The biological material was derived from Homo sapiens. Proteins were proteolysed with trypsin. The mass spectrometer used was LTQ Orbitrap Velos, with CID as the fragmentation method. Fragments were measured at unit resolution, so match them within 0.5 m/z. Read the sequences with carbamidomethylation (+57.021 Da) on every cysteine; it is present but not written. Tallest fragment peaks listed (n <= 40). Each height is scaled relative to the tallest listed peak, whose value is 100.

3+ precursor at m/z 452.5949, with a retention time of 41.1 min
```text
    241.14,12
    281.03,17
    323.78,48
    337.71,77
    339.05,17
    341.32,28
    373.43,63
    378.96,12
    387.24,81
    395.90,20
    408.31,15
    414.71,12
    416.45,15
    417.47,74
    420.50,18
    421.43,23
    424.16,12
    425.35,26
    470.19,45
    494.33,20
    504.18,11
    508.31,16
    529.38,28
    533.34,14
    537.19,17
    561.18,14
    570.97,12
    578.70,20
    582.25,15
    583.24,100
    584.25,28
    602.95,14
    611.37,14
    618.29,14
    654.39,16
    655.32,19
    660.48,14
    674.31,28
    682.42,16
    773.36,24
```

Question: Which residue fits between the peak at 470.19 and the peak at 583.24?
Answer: The gap equals 113.05 and corresponds to leucine or isoleucine (L/I), which has a residue mass of 113.08.

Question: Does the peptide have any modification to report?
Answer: Yes, as follows: a heavy SILAC label on R2 and a heavy SILAC label on R11.

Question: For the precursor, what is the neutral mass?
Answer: (m/z − 1.00728) × 3 = 1354.763 Da.

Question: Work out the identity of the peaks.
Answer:
y4+: 470.19
y5+ +I: 583.24
y6+ +V: 682.42
b4+: 561.18
b5+ +L: 674.31
b5++: 337.71
b6+ +V: 773.36
b6++: 387.24
b8++ +IE: 508.31
y5+ isotope: 584.25

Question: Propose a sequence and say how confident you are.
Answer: HR(+10)EQLVIEVGR(+10)
Confidence: 0.99
Alternatives: none found

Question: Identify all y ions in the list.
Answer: y4, y5 and y6.

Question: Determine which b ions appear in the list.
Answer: b4, b5, b6 and b8.

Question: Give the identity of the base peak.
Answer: m/z 583.24 is assigned as y5+, that is, the last 5 residues (IEVGR), charge 1+.